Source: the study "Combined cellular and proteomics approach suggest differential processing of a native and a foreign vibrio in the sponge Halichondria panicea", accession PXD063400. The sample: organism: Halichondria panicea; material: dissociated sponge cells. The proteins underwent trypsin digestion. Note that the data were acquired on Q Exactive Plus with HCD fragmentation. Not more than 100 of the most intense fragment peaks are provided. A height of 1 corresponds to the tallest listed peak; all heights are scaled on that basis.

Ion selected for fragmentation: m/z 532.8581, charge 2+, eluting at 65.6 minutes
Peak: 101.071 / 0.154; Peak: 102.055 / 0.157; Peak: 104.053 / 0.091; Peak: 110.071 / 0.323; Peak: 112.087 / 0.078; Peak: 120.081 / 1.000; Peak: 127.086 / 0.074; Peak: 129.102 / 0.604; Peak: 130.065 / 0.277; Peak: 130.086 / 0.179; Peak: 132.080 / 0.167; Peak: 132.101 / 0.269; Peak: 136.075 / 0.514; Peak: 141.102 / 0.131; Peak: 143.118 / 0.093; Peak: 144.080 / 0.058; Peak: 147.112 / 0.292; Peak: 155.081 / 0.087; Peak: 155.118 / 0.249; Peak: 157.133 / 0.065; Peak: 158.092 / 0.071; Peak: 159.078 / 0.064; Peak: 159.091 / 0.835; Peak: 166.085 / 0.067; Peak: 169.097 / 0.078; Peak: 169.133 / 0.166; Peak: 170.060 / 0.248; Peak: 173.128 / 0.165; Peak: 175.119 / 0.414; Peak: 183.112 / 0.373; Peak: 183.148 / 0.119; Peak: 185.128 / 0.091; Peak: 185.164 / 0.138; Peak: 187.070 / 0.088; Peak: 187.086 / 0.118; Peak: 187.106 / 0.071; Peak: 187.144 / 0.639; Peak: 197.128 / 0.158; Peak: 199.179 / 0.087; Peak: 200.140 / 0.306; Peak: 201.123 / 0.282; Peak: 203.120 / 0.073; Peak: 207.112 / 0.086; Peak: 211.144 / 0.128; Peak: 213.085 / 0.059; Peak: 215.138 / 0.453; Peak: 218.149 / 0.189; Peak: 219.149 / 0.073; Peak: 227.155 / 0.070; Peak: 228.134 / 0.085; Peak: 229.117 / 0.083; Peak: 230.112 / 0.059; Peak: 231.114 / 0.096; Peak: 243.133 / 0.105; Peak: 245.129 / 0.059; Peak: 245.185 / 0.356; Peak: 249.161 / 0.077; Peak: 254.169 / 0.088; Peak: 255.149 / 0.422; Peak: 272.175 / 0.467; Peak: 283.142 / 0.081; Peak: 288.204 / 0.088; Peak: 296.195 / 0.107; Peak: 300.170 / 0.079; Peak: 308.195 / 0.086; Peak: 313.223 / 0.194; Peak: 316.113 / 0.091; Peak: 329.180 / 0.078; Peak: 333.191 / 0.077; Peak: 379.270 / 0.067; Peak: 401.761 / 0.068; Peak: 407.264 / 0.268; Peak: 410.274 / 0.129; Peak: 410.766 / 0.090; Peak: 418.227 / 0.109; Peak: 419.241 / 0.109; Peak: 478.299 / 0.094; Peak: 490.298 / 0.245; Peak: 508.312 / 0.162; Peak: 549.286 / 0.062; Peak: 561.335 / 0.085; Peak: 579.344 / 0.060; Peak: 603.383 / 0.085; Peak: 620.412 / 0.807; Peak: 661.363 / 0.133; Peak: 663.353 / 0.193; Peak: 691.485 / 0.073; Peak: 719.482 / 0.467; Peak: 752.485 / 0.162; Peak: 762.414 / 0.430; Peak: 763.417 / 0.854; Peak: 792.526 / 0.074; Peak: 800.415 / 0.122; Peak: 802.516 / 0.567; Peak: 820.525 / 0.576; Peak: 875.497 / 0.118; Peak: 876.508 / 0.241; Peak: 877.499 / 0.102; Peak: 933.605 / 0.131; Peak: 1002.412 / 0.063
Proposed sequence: KLAPPLVTLL (99%)
Theoretical neutral mass: 1063.7005 Da
Share of listed intensity explained: 25%
Cleavages seen: 7 of 9
Residues whose order the peaks leave open: K1-A3
Fragment matches:
mz,ion
132.101,y1
245.185,y2
254.169,b5(2+)
296.195,b3-NH3
308.195,PPL internal
313.223,b3
401.761,b8-H2O(2+)
407.264,PPLV internal
410.274,b4
410.766,b8(2+)
490.298,b5-NH3
508.312,PPLVT internal
603.383,b6-NH3
620.412,b6
691.485,a7
719.482,b7
752.485,y7
792.526,a8
802.516,b8-H2O
820.525,b8
933.605,b9